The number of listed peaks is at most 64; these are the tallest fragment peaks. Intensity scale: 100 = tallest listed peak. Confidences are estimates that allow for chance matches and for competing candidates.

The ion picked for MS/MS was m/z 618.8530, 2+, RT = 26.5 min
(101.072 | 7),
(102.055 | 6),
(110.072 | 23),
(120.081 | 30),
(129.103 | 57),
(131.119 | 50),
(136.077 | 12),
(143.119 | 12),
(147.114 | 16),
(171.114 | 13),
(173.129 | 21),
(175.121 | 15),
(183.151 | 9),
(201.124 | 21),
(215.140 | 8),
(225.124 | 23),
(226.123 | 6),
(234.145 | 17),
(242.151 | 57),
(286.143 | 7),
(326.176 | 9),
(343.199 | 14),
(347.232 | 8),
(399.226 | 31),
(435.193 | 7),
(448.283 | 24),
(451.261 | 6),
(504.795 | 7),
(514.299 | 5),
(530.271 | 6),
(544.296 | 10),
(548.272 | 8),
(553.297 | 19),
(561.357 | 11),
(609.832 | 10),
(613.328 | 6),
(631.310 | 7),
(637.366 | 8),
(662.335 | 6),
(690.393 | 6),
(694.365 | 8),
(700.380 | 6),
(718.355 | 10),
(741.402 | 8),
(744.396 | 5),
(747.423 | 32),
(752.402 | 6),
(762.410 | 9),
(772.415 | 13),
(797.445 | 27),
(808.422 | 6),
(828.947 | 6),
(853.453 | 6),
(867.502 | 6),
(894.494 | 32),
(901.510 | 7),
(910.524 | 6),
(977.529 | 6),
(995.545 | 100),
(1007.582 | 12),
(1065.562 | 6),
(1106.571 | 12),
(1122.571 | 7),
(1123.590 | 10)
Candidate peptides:
  LQTFGEITLSK (very strong)
Calculated monoisotopic mass: 1235.6762 Da
Mass error: +12.4 ppm
Matched intensity: 58%
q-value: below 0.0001
Protein: ATP-dependent RNA helicase CshA (DEACI_0370, A0A8S0Y3W4)
Location: 6-16
Order taken from the database: none
What each peak is:
| m/z | ion |
|---|---|
| 101.072 | immonium Q |
| 102.055 | immonium E |
| 120.081 | immonium F |
| 129.103 | y1-H2O |
| 147.114 | y1 |
| 173.129 | int LS-CO |
| 201.124 | int LS |
| 215.140 | int IT |
| 225.124 | b2-NH3 |
| 234.145 | y2 |
| 242.151 | b2 |
| 326.176 | b3-NH3 |
| 343.199 | b3 |
| 347.232 | y3 |
| 448.283 | y4 |
| 530.271 | b5-NH3 |
| 553.297 | y10-H2O²⁺ |
| 561.357 | y5 |
| 609.832 | prec-H2O²⁺ |
| 690.393 | y6 |
| 747.423 | y7 |
| 894.494 | y8 |
| 977.529 | y9-H2O |
| 995.545 | y9 |
| 1106.571 | y10-NH3 |
| 1123.590 | y10 |

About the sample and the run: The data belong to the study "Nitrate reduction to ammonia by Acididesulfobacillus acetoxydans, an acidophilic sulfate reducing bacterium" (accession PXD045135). Source species: Acididesulfobacillus acetoxydans. Experimental condition: strain: DSM 29876; material: cells; medium: anoxic basal medium with glycerol and yeast extract; time: mid-exponential phase; treatment: nitrate as electron acceptor (20 mM nitrate). Protein cleavage by trypsin. Measured on Orbitrap Exploris 480 (HCD).